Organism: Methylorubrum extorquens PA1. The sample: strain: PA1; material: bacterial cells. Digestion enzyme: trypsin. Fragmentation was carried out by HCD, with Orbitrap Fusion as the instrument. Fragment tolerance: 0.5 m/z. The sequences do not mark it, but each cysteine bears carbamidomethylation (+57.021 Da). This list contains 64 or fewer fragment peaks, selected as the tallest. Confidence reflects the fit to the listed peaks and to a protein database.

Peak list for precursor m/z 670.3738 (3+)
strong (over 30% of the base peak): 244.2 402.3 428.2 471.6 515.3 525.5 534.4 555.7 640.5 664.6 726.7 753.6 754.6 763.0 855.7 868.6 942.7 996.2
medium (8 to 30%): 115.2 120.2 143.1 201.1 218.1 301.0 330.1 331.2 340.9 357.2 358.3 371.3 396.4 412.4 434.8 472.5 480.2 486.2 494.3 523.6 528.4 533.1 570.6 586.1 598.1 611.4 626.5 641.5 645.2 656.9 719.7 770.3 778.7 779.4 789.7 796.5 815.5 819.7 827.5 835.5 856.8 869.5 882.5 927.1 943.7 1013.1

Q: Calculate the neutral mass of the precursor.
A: Taking the proton mass 1.00728 off the m/z and then multiplying by 3 gives 2008.100 Da.

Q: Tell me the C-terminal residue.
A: Lysine, symbol K.

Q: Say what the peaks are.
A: a1 115.2; b1 143.1; y2 218.1; y3 331.2; y4 402.3; b3 412.4; b7++ 434.8; y9++ 471.6; y5 515.3; b9-H2O++ 525.5; b9++ 534.4; b11++ or y6-NH3 626.5; b5 640.5; b5 iso1 641.5; prec-H2O+++ 664.6; b6 753.6; b6 iso1 754.6; y8 855.7; y8 iso1 856.8; b7 868.6; b7 iso1 869.5; y9 942.7; y9 iso1 943.7

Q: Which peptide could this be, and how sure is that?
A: [+43.0058]-VIRDLLDQASPDQIALAK [fairly high, 85%]

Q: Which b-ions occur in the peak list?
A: b1, b3, b5, b6, b7 and b9.

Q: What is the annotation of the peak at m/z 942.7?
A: Identity of m/z 942.7: y9 - the last 9 residues (SPDQIALAK), charge 1+.

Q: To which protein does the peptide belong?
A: Shikimate kinase (aroK, A0A2N9ASR7), residues 101 to 118.